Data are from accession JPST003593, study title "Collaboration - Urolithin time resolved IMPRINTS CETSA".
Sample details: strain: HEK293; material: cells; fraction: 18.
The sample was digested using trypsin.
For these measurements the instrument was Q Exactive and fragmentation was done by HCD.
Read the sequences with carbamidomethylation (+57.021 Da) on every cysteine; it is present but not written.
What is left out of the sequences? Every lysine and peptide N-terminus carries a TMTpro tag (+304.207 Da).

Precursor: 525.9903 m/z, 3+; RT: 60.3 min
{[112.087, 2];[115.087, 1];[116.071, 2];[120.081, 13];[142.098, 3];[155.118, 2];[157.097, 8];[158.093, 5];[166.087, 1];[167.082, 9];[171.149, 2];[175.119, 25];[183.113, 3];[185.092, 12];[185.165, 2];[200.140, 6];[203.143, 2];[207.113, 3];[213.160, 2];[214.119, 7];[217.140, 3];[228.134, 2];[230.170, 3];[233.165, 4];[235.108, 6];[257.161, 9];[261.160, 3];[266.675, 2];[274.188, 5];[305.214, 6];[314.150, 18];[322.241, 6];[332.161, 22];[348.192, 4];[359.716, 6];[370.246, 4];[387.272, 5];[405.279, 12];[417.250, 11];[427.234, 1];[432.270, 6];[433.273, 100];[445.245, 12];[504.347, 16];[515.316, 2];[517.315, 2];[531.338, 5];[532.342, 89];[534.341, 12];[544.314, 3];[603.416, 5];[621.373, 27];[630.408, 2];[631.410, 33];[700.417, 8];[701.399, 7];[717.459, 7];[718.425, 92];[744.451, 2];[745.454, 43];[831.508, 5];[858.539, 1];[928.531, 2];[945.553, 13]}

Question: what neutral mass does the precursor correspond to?
With 1.00728 as the proton mass, (m/z − 1.00728) × 3 = 1574.949 Da.

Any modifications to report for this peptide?
No.

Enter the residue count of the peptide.
Peptide length = 11 residues.

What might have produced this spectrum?
* QVVNIPSFIVR, probability 99%

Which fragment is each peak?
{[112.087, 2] [Imm-R-NH3];[115.087, 1] [?];[116.071, 2] [?];[120.081, 13] [Imm-F];[142.098, 3] [?];[155.118, 2] [?];[157.097, 8] [internal PS-CO];[158.093, 5] [y1-NH3];[166.087, 1] [?];[167.082, 9] [internal PS-H2O];[171.149, 2] [?];[175.119, 25] [y1];[183.113, 3] [?];[185.092, 12] [internal PS];[185.165, 2] [internal IV-CO];[200.140, 6] [internal NI-CO];[203.143, 2] [?];[207.113, 3] [internal SF-CO];[213.160, 2] [internal IV];[214.119, 7] [internal VN];[217.140, 3] [?];[228.134, 2] [internal NI];[230.170, 3] [?];[233.165, 4] [internal FI-CO];[235.108, 6] [internal SF];[257.161, 9] [y2-NH3];[261.160, 3] [internal FI];[266.675, 2] [?];[274.188, 5] [y2];[305.214, 6] [whole tag];[314.150, 18] [internal PSF-H2O];[322.241, 6] [?];[332.161, 22] [internal PSF];[348.192, 4] [internal SFI];[359.716, 6] [y6++];[370.246, 4] [y3-NH3];[387.272, 5] [y3];[405.279, 12] [a1];[417.250, 11] [?];[427.234, 1] [?];[432.270, 6] [?];[433.273, 100] [b1];[445.245, 12] [internal IPSF];[504.347, 16] [a2];[515.316, 2] [b2-NH3];[517.315, 2] [y4-NH3];[531.338, 5] [?];[532.342, 89] [b2];[534.341, 12] [y4];[544.314, 3] [internal PSFIV];[603.416, 5] [a3];[621.373, 27] [y5];[630.408, 2] [?];[631.410, 33] [b3];[700.417, 8] [y6-H2O];[701.399, 7] [y6-NH3];[717.459, 7] [a4];[718.425, 92] [y6];[744.451, 2] [?];[745.454, 43] [b4];[831.508, 5] [y7];[858.539, 1] [b5];[928.531, 2] [y8-NH3];[945.553, 13] [y8]}

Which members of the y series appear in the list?
y1, y2, y3, y4, y5, y6, y7 and y8.